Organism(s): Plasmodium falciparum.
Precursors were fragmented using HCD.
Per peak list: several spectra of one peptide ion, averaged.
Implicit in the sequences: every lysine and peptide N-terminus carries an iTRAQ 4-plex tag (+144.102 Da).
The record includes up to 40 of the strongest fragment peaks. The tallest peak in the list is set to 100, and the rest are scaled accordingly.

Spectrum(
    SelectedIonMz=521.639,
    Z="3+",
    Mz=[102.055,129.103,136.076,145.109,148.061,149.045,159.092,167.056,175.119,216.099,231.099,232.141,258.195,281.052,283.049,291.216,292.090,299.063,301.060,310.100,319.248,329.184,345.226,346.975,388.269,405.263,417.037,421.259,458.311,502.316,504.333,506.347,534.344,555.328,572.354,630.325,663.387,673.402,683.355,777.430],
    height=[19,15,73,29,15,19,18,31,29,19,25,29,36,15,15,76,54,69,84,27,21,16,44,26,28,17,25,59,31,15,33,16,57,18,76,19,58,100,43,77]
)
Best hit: LYIENITNLLGR (very strong)
PTMs: only the fixed ones
Elemental formula: C68[13C]3H119N18[15N]O20
Monoisotopic mass: 1561.8950 Da
Share of listed intensity explained: 53%
Cleavages seen: 11 of 11
Explained peaks: Imm-E at 102.055, Imm-Y at 136.076, cleaved tag at 145.109, y(1) at 175.119, internal-TN at 216.099, y(2) at 232.141, b(1) at 258.195, internal-NIT at 329.184, y(3) at 345.226, b(2) at 421.259, y(4) at 458.311, a(3) at 506.347, b(3) at 534.344, y(5)-NH3 at 555.328, y(5) at 572.354, b(4) at 663.387, y(6) at 673.402, b(5) at 777.430